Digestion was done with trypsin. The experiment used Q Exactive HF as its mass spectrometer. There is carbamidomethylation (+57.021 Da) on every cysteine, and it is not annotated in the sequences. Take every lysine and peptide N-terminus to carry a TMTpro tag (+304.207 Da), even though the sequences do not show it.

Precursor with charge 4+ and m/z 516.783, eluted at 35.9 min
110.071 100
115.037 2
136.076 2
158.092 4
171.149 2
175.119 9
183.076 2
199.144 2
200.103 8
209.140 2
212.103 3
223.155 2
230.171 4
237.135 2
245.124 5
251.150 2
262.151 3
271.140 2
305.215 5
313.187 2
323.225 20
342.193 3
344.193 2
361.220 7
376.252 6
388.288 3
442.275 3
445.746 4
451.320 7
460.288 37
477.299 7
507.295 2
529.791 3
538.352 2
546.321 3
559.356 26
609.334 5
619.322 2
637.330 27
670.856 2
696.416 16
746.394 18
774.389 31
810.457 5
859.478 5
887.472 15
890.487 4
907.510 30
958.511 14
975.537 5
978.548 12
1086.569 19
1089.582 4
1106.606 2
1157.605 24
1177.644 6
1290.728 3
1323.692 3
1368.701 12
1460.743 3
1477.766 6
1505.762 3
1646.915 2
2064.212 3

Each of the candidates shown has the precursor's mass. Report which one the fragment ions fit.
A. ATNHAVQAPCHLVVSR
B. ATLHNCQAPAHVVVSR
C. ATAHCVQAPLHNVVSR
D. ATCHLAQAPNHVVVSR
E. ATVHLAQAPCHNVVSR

Answer: D (ATCHLAQAPNHVVVSR). Matches (b and y ions) = 6 for A, 10 for B, 6 for C, 22 for D and 6 for E.

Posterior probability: 0.99
Ions assigned: 110.071 (imm H), 158.092 (y1-NH3), 171.149 (VV-CO internal), 175.119 (y1), 199.144 (VV internal), 200.103 (AQ internal), 209.140 (HV-CO internal), 212.103 (PN internal), 223.155 (HL-CO internal), 237.135 (HV internal), 245.124 (y2-NH3), 251.150 (HL internal), 262.151 (y2), 271.140 (AQA internal), 305.215 (intact tag), 313.187 (LAQ internal), 344.193 (y3-NH3), 361.220 (y3), 376.252 (b1), 442.275 (y4-H2O), 445.746 (y8-NH3++), 460.288 (y4), 477.299 (b2), 559.356 (y5), 609.334 (a3), 619.322 (b3-H2O), 637.330 (b3), 696.416 (y6), 746.394 (a4), 774.389 (b4), 810.457 (y7), 859.478 (a5), 887.472 (b5), 890.487 (y8-NH3), 907.510 (y8), 958.511 (b6), 978.548 (y9), 1086.569 (b7), 1089.582 (y10-NH3), 1106.606 (y10), 1157.605 (b8), 1177.644 (y11), 1290.728 (y12), 1368.701 (b10), 1477.766 (a11), 1505.762 (b11)